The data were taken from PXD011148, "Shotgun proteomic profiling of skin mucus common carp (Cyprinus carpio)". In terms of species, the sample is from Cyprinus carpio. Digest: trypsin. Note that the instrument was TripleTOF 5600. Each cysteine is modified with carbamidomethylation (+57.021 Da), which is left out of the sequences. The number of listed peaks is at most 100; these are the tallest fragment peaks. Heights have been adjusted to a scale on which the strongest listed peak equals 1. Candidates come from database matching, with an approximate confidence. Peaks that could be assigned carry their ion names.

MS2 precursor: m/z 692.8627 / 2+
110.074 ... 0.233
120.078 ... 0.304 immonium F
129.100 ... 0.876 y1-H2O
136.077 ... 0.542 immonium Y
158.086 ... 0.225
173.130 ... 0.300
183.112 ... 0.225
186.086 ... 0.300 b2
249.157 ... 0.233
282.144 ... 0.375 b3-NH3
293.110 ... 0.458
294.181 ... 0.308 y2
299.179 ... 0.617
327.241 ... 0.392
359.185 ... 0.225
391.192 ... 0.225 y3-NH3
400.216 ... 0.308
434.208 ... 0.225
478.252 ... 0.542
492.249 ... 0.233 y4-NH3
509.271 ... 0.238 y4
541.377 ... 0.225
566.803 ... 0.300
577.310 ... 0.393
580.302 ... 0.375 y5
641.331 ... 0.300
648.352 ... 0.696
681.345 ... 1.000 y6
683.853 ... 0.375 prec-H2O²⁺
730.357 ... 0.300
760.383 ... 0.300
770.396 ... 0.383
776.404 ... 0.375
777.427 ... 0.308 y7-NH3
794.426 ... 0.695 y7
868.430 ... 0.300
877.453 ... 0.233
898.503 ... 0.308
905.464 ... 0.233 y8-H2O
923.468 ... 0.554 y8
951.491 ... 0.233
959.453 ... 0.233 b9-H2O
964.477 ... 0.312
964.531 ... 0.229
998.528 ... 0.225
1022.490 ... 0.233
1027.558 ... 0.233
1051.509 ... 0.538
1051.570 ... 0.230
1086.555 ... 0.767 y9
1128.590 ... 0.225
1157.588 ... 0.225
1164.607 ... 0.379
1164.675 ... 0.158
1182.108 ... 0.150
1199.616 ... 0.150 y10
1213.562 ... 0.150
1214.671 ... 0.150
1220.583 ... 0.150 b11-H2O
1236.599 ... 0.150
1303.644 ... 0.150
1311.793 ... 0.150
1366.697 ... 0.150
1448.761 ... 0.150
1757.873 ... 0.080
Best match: QGLYELTATNFK
How sure: secure, 99%
Mods: none
Chemical formula: C63H97N15O20
Monoisotopic mass: 1383.7034 Da
Matched intensity: 40%
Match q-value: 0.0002
Order taken from the database: Q1-G2, T9-N10, F11-K12